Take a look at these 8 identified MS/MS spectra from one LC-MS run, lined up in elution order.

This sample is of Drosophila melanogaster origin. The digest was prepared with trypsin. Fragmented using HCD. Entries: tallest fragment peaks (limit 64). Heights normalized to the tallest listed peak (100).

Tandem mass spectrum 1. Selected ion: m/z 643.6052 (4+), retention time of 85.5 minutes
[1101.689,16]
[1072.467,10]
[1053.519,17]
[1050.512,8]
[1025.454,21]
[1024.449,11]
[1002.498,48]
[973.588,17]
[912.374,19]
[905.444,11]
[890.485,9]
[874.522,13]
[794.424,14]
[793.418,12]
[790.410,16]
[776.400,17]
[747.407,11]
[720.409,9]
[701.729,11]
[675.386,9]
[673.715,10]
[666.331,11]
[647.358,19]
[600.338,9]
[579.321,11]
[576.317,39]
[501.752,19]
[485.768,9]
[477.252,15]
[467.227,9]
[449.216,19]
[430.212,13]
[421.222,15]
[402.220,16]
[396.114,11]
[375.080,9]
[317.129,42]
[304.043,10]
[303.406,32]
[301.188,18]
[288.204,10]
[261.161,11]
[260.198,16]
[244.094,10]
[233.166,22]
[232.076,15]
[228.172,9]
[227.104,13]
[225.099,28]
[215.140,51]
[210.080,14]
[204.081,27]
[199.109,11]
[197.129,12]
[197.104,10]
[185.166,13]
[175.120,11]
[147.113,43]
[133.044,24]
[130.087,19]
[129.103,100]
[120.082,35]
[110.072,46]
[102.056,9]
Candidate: ELSHPIAREPPIVKPEEAVAC[Carbamidomethyl]VK picked at isotope +2
Confidence in the match: very likely, 90%
Share of listed intensity explained: 44%; Bonds covered: 9 of 22; Order not fixed by the main ion series: E1-H4, P5-V13, A20-V22
Peak annotations: a1 at 102.056, H immonium at 110.072, y1-H2O at 129.103, y1-NH3 at 130.087, C(cam) immonium at 133.044, y1 at 147.113, a2 at 215.140, y2-H2O at 228.172, internal VAC[Carbamidomethyl]V at 430.212, b4-H2O at 449.216, b4 at 467.227, y4 at 477.252, y9²⁺ at 501.752, y5 at 576.317, y6 at 647.358, y19³⁺ at 701.729, b13²⁺ at 720.409, y7 at 776.400, y8 at 905.444, y9 at 1002.498

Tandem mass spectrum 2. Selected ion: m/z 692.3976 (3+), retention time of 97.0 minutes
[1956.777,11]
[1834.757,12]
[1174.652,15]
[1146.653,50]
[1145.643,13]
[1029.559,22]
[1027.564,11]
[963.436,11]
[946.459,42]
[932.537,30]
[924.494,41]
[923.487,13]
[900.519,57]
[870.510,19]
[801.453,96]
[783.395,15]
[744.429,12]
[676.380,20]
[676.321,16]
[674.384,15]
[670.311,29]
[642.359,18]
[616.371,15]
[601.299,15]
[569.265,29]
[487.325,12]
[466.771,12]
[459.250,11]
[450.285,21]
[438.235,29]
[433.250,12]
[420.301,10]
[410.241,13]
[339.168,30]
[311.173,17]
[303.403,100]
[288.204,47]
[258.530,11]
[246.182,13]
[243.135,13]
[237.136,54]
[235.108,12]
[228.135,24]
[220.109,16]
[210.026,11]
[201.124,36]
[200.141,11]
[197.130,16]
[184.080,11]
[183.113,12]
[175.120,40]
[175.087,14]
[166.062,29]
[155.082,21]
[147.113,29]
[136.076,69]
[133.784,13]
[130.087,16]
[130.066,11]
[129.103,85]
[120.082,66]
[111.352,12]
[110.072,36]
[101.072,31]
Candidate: KIAHPSALNLEVGQEIQVK picked at isotope +1
Confidence in the match: near certain, 99%
Share of listed intensity explained: 32%; Bonds covered: 10 of 18; Order not fixed by the main ion series: K1-H4, P5-N9, I16-Q17
Peak annotations: Q immonium at 101.072, H immonium at 110.072, y1-H2O at 129.103, y1-NH3 at 130.087, y1 at 147.113, y2 at 246.182, b4 at 450.285, b9²⁺ at 466.771, y4 at 487.325, y5 at 616.371, y12-H2O²⁺ at 676.380, y6 at 744.429, y7 at 801.453, y8 at 900.519, b9 at 932.537, y9 at 1029.559, b11 at 1174.652

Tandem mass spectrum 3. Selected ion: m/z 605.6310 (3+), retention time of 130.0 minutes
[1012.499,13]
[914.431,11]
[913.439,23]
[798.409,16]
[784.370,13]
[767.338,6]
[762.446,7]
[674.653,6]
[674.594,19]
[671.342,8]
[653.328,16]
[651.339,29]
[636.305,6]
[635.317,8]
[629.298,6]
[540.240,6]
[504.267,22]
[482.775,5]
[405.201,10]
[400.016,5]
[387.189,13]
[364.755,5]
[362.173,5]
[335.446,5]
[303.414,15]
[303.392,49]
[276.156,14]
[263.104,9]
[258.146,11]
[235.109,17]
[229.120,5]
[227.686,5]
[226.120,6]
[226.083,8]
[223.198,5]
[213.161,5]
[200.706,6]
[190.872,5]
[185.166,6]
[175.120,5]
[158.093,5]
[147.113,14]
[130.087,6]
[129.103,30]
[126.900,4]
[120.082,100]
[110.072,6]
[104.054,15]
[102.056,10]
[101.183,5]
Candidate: ENADKLMVDFFVEEK picked at isotope +1
Confidence in the match: near certain, 99%
Share of listed intensity explained: 66%; Bonds covered: 9 of 14; Order not fixed by the main ion series: E1-L6
Peak annotations: a1 at 102.056, M immonium at 104.054, F immonium at 120.082, y1-H2O at 129.103, y1-NH3 at 130.087, y1 at 147.113, b2-H2O at 226.083, internal VE at 229.120, internal DF-CO at 235.109, y2-H2O at 258.146, internal DF at 263.104, y2 at 276.156, internal VDF at 362.173, y3-H2O at 387.189, y3 at 405.201, y4 at 504.267, b5-H2O at 540.240, y5 at 651.339, b6-H2O at 653.328, b6 at 671.342, b7-H2O at 784.370, y6 at 798.409, y7 at 913.439, y8 at 1012.499

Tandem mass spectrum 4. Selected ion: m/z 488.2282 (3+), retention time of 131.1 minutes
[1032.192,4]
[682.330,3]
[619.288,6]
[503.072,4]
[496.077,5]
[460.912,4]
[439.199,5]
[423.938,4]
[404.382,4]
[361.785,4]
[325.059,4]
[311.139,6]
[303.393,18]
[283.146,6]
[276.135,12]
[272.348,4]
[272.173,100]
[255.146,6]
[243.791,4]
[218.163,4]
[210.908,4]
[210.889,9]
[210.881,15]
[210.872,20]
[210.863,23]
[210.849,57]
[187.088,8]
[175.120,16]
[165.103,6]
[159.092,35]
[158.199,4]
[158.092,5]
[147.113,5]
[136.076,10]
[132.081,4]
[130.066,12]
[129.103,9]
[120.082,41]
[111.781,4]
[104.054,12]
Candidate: FQYFAWMTDPR picked at isotope +1
Confidence in the match: near certain, 99%
Share of listed intensity explained: 51%; Bonds covered: 5 of 10; Order not fixed by the main ion series: F1-Q2, F4-W6, M7-D9
Peak annotations: M immonium at 104.054, F immonium at 120.082, Y immonium at 136.076, y1-NH3 at 158.092, W immonium at 159.092, y1 at 175.120, y2-NH3 at 255.146, y2 at 272.173, b2 at 276.135, internal YF-CO at 283.146, internal YF at 311.139, b3 at 439.199, y5 at 619.288

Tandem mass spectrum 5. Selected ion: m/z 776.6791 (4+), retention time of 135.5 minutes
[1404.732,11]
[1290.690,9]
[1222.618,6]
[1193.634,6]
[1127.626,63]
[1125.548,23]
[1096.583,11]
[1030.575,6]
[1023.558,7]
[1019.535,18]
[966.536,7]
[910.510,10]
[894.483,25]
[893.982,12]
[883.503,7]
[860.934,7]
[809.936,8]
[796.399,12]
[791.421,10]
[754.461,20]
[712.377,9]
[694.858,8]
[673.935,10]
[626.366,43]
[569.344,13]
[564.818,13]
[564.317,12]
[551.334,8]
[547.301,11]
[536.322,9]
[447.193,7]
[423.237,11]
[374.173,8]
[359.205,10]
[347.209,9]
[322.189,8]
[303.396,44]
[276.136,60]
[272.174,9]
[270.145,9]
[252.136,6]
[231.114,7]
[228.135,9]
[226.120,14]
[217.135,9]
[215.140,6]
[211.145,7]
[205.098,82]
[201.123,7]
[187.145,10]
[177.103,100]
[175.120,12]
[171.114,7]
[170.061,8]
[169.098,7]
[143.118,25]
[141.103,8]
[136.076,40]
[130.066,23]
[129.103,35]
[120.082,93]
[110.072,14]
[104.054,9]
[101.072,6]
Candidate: GFAVTLAHIFKEPATINYPFEKGPLSPR picked at isotope +3
Confidence in the match: near certain, 99%
Share of listed intensity explained: 70%; Bonds covered: 15 of 27; Order not fixed by the main ion series: G1-F2, V4-E12, P13-A14, T15-I16, P24-L25
Peak annotations: H immonium at 110.072, F immonium at 120.082, Y immonium at 136.076, internal PA-CO at 141.103, internal AV-CO at 143.118, internal PA at 169.098, internal AV at 171.114, y1 at 175.120, a2 at 177.103, internal TL-CO at 187.145, internal VT at 201.123, b2 at 205.098, internal PL at 211.145, internal TL at 215.140, y4-NH3²⁺ at 228.135, internal PAT-H2O at 252.136, internal PAT at 270.145, y2 at 272.174, b3 at 276.136, internal LAH at 322.189, y3 at 359.205, internal PFE at 374.173, internal TLAH at 423.237, y5-H2O at 551.334, y10²⁺ at 564.317, y10²⁺ isotope at 564.818, y5 at 569.344, y6 at 626.366, y7 at 754.461, y14²⁺ at 809.936, y8 at 883.503, y16²⁺ at 893.982, y16²⁺ isotope at 894.483, y9 at 1030.575, y10 at 1127.626, y11 at 1290.690, y12 at 1404.732

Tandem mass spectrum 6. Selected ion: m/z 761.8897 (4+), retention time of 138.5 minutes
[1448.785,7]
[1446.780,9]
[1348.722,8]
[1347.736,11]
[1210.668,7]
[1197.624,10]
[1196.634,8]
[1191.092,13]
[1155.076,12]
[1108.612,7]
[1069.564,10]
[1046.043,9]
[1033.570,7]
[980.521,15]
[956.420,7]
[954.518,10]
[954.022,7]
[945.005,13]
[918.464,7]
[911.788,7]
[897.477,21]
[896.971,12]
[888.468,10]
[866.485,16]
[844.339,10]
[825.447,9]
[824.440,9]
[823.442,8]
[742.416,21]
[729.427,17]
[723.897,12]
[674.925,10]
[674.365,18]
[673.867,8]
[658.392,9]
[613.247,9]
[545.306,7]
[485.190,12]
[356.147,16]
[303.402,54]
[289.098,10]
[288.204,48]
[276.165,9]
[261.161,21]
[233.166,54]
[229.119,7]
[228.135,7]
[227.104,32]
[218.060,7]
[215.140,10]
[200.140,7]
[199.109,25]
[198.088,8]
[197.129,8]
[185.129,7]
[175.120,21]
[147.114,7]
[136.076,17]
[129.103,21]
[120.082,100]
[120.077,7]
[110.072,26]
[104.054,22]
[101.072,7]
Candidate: FLGC[Carbamidomethyl]ALASMMAGSQAVHLYYKPLEDLR picked at isotope +3
Confidence in the match: very likely, 90%
Share of listed intensity explained: 47%; Bonds covered: 11 of 26; Order not fixed by the main ion series: F1-L2, G3-A7, S8-M9, G12-V16, H17-L18, Y20-K21, P22-D25
Peak annotations: Q immonium at 101.072, M immonium at 104.054, H immonium at 110.072, F immonium at 120.082, Y immonium at 136.076, y1 at 175.120, internal AL at 185.129, internal GC[Carbamidomethyl] at 218.060, internal DL at 229.119, a2 at 233.166, b2 at 261.161, y2 at 288.204, internal GC[Carbamidomethyl]A at 289.098, y11²⁺ at 723.897, y6 at 742.416, y16²⁺ at 945.005, y17²⁺ at 980.521, y8 at 1033.570, y18²⁺ at 1046.043, y20²⁺ at 1155.076, y9 at 1196.634, y11 at 1446.780

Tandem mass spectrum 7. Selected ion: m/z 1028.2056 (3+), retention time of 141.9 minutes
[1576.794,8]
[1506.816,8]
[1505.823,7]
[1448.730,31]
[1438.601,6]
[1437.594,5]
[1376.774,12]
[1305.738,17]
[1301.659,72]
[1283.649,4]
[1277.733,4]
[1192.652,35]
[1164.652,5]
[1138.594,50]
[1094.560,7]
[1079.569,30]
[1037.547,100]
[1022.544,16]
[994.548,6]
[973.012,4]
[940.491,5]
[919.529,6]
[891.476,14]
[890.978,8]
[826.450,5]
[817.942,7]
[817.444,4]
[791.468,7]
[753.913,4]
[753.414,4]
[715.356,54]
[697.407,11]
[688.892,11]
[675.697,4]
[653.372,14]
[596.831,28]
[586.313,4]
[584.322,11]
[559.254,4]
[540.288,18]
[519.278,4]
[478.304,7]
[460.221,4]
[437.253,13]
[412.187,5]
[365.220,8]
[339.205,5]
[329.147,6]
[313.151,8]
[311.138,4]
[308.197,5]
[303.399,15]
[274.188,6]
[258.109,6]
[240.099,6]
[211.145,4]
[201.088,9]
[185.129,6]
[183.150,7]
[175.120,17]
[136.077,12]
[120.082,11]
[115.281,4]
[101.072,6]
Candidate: RPFNAEPPIGLLAEQFYTPNELFYVR picked at isotope +1
Confidence in the match: near certain, 99%
Share of listed intensity explained: 92%; Bonds covered: 19 of 25; Order not fixed by the main ion series: R1-A5, P7-I9
Peak annotations: Q immonium at 101.072, F immonium at 120.082, Y immonium at 136.077, y1 at 175.120, internal PI-CO at 183.150, internal LA at 185.129, internal AE at 201.088, internal PI at 211.145, internal EQ-H2O at 240.099, internal EQ at 258.109, y2 at 274.188, internal PPI at 308.197, internal FY at 311.138, internal TPN at 313.151, internal AEQ at 329.147, internal PPIG at 365.220, internal FYT at 412.187, y3 at 437.253, internal PPIGL at 478.304, y8²⁺ at 519.278, b10²⁺ at 540.288, internal PFNAE at 559.254, y4 at 584.322, b5 at 586.313, b11²⁺ at 596.831, b12²⁺ at 653.372, b13²⁺ at 688.892, y5 at 697.407, b6 at 715.356, b14²⁺ at 753.414, b14²⁺ isotope at 753.913, b15²⁺ at 817.444, b15²⁺ isotope at 817.942, y6 at 826.450, b16²⁺ at 890.978, b16²⁺ isotope at 891.476, y7 at 940.491, a9 at 994.548, b9 at 1022.544, y8 at 1037.547, b10 at 1079.569, y9 at 1138.594, a11 at 1164.652, b11 at 1192.652, y10-H2O at 1283.649, y10 at 1301.659, b12 at 1305.738, b13 at 1376.774, y11 at 1448.730, b14 at 1505.823, b14 isotope at 1506.816, y12 at 1576.794

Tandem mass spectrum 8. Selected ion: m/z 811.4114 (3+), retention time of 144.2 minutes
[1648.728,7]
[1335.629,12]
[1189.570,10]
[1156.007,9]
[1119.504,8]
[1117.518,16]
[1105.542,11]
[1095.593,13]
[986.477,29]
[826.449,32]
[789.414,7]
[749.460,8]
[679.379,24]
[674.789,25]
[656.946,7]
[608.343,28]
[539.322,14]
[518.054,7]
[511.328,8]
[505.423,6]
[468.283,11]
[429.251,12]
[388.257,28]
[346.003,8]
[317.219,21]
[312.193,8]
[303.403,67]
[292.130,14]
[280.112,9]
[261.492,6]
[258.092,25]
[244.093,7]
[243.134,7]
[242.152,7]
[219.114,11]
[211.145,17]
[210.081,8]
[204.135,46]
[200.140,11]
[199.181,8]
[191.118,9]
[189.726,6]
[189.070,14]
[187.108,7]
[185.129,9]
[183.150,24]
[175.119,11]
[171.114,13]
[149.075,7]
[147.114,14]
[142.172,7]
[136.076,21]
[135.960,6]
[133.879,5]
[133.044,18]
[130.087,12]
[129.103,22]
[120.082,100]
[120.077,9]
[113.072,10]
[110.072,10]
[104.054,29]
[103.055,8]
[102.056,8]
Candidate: GMSAPLTGVAPIFAMC[Carbamidomethyl]FAGYALGK picked at isotope +2
Confidence in the match: very likely, 90%
Share of listed intensity explained: 67%; Bonds covered: 11 of 23; Order not fixed by the main ion series: G1-M2, S3-I12, F13-A14, G19-Y20
Peak annotations: M immonium at 104.054, F immonium at 120.082, y1-H2O at 129.103, y1-NH3 at 130.087, C(cam) immonium at 133.044, Y immonium at 136.076, y1 at 147.114, internal VA at 171.114, internal PL-CO at 183.150, internal AL at 185.129, y2-NH3 at 187.108, b2 at 189.070, internal FA-CO at 191.118, y2 at 204.135, internal PL at 211.145, internal FA at 219.114, internal ALG at 242.152, b3-H2O at 258.092, internal AGY at 292.130, internal PLT at 312.193, y3 at 317.219, y4 at 388.257, internal APIF at 429.251, internal PLTGV at 468.283, internal PLTGVA at 539.322, y6 at 608.343, y7 at 679.379, y8 at 826.449, y9 at 986.477, b12 at 1095.593, y10 at 1117.518, y12 at 1335.629